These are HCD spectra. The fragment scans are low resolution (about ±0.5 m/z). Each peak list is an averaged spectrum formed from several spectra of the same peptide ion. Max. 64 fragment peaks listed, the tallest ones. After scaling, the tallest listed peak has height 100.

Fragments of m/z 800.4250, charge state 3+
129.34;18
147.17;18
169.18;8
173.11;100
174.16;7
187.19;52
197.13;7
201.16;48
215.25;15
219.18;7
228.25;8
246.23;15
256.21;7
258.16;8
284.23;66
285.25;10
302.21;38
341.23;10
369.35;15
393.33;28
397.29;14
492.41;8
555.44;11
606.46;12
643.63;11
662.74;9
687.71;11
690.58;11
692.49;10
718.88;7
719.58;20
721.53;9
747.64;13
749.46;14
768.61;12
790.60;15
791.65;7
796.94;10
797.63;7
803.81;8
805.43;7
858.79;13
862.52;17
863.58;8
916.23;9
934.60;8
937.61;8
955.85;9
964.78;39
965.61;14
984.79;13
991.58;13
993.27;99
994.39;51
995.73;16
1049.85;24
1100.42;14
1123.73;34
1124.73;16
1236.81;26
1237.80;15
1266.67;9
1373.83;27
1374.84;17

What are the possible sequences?
1) SLTLGPDDNLHLEGFALNVFVK, 99%

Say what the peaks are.
147.17 y1; 173.11 a2; 197.13 y3^2+; 201.16 b2; 228.25 y2-18; 246.23 y2; 284.23 b3-18; 302.21 b3; 393.33 y3; 397.29 b4-18; 492.41 y4; 606.46 y5; 643.63 y17^3+; 662.74 y18^3+; 687.71 y12^2+; 719.58 y6; 790.60 y7; 791.65 y7 iso1; 805.43 b15^2+; 858.79 y15^2+; 916.23 y16^2+; 937.61 y8; 964.78 y17^2+; 993.27 y18^2+; 1049.85 y19^2+; 1100.42 y20^2+; 1123.73 y10; 1124.73 y10 iso1; 1236.81 y11; 1237.80 y11 iso1; 1373.83 y12; 1374.84 y12 iso1

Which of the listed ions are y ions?
y1, y2, y3, y4, y5, y6, y7, y8, y10, y11, y12, y15, y16, y17, y18, y19 and y20.

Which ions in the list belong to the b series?
b2, b3 and b15.